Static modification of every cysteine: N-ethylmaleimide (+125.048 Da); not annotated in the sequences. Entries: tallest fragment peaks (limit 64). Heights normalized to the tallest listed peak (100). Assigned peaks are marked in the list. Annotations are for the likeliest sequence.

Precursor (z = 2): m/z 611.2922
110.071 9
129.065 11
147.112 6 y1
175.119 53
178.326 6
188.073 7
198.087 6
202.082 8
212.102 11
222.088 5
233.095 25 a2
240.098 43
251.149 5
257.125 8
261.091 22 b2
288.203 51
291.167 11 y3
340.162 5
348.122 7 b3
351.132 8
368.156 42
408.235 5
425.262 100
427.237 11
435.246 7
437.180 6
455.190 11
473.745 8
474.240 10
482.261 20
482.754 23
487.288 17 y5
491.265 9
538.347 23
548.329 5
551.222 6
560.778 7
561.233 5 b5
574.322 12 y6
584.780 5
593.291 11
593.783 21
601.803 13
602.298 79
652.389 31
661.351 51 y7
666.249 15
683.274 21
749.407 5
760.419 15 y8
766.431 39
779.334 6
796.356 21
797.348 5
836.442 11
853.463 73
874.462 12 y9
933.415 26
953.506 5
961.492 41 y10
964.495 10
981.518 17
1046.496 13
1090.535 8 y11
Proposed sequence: MESNVSSPVSGK
Est. probability: 99%
Elemental formula: C49H84N14O20S
Explained intensity: 19%
Precursor neutral mass: 1220.570 Da
Stretches of unproven order: P8-V9, S10-G11

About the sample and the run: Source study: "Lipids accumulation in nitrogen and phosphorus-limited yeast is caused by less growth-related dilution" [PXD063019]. Species listed for the study: Yarrowia lipolytica and Rhodotorula toruloides. Sample details: strain: IFO0880; material: cells; method: label-free data-dependent acquisition, Orbitrap Fusion Lumos. Digestion of the proteins employed trypsin. Precursor fragmentation: HCD.